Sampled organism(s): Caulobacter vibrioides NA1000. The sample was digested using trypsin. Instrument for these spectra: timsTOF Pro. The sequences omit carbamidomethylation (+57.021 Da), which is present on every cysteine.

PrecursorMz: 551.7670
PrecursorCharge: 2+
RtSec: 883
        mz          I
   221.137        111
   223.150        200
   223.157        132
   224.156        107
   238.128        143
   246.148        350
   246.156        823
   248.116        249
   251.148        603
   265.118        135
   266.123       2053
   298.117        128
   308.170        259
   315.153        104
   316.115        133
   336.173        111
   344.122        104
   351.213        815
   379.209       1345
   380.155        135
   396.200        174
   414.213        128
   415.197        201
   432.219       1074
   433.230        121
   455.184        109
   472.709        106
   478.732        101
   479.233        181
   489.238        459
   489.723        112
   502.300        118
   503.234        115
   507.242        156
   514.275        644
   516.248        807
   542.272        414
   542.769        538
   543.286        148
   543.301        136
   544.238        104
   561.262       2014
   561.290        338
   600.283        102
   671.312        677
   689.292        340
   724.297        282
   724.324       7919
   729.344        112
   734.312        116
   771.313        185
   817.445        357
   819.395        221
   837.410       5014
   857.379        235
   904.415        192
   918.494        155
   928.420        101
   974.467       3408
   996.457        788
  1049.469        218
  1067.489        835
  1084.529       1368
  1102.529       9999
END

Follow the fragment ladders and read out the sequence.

The neutral mass of the precursor (m/z 551.7670, 2+) is 1101.519 Da.

y ions in order from the C-terminus, measured from water plus a proton (19.018):
y2 246.156: +227.138 = tentatively A + R, or L/I + N, or Q + V, order unknown
y? 432.219: +186.063 = tentatively W, or A + D, or E + G, order unknown
y? 561.262: +129.043 = E
y? 724.324: +163.062 = Y
y? 837.410: +113.086 = L/I
y? 974.467: +137.057 = H
Mass difference, last y ion to MH+: 128.06 = tentatively Q, or A + G, order unknown

Start at 1.007 (a proton) and follow the b series from the N-terminus:
b? 266.123: +265.116 = tentatively H + Q, order unknown
b? 379.209: +113.086 = L/I
b? 542.272: +163.063 = Y
b? 671.312: +129.040 = E
b? 857.379: +186.067 = tentatively W, or A + D, or E + G, order unknown
b? 928.420: +71.041 = A
Last b ion to whole peptide (MH+, less water): 156.10 = R

Partial sequence: [128.06 Da]HLYE[186.067 Da]AR. Mass does not tell L from I, so L stands for either.

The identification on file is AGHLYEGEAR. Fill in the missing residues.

Gap 128.06 -> AG (128.059)
Gap 186.067 -> GE (186.064)
Peptide mass: 1101.520 Da (calculated).

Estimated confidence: confident
Peak annotations: internal-HL-CO 223.157 | a3 238.128 | y2 246.156 | b3-H2O 248.116 | internal-HL 251.148 | b3 266.123 | internal-GHL 308.170 | internal-EGE 316.115 | a4 351.213 | b4 379.209 | y4-H2O 414.213 | y4-NH3 415.197 | y4 432.219 | y8-H2O(2+) 478.732 | y9-H2O(2+) 507.242 | a5 514.275 | y9(2+) 516.248 | b5 542.272 | y5-NH3 544.238 | y5 561.262 | b6 671.312 | y6 724.324 | y7-H2O 819.395 | y7 837.410 | b8 857.379 | b9 928.420 | y8 974.467 | precursor 1102.529